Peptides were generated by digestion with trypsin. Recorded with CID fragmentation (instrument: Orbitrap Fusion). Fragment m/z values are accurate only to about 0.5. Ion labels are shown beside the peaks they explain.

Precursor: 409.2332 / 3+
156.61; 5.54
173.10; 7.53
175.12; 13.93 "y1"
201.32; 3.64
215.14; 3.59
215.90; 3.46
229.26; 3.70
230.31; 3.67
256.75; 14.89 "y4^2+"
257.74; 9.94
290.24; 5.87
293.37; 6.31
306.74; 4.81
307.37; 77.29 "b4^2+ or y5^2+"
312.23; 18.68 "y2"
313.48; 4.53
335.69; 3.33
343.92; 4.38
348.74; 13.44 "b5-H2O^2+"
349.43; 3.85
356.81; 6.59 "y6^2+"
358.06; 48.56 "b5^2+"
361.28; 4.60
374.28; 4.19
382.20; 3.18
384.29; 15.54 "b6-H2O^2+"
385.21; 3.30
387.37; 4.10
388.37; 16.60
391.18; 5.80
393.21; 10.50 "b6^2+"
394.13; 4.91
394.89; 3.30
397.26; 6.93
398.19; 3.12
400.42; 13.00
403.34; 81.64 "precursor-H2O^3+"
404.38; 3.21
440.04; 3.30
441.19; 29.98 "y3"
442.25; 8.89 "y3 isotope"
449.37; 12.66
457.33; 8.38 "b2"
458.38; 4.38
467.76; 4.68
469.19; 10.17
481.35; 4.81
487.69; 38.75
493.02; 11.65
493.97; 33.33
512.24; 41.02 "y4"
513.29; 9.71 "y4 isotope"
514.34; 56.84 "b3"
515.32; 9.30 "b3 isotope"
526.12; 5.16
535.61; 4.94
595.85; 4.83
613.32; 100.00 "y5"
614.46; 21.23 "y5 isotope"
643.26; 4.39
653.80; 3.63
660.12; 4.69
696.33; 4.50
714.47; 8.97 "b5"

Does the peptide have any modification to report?
The answer is yes: a TMT 6/10/11-plex tag on the N-terminus.

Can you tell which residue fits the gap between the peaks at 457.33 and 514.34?
The match is glycine (G): gap 57.01, residue mass 57.02.

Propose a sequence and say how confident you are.
[TMT6plex]-QVGVTAEHR
Match confidence: 99%